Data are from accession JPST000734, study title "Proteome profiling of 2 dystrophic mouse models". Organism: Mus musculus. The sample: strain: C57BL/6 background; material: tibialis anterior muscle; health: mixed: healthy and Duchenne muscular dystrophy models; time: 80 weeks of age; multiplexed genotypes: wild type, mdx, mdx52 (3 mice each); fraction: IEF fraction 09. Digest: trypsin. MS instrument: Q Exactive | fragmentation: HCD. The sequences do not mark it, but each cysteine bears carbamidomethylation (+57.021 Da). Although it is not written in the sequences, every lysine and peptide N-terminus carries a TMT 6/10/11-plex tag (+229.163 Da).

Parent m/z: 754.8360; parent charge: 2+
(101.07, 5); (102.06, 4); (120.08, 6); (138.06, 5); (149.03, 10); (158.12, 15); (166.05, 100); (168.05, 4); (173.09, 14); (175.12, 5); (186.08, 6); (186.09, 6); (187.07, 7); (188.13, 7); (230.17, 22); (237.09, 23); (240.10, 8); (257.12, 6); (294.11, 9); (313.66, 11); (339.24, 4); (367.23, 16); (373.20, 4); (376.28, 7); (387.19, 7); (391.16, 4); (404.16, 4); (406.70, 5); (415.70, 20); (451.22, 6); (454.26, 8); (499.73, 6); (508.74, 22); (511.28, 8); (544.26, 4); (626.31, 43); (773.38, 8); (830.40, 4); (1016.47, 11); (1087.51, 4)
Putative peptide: HSGDFGADAQGAM[+15.9949]
Confidence in the match: very high
Also possible: none close
Mods: oxidation on M13; Formula: C59[13C]4H94N17[15N]O23S; Monoisotopic mass: 1507.6564 Da; Mass error: +0.7 ppm; Matched intensity: 81%; Backbone bonds with an ion: 12 of 12; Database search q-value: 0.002; Source protein: Myoglobin (Mb, P04247); Neutral mass: 1507.657 Da; Residues the ladder does not order: none
Ions assigned:
101.07,immonium Q
102.06,y1-CH4SO+
120.08,immonium F
166.05,y1+
173.09,y2-CH4SO+
186.09,int. QG
187.07,int. AD
230.17,cleaved tag
237.09,y2+
257.12,int. AQG
294.11,y3+
339.24,a1+
367.23,b1+
391.16,int. DFGA
404.16,y4-H2O+
406.70,b6-H2O++
415.70,b6++
451.22,b7++
454.26,b2+
499.73,b8-H2O++
508.74,b8++
511.28,b3+
544.26,b9++
626.31,b4+
773.38,b5+
830.40,b6+
1016.47,b8+
1087.51,b9+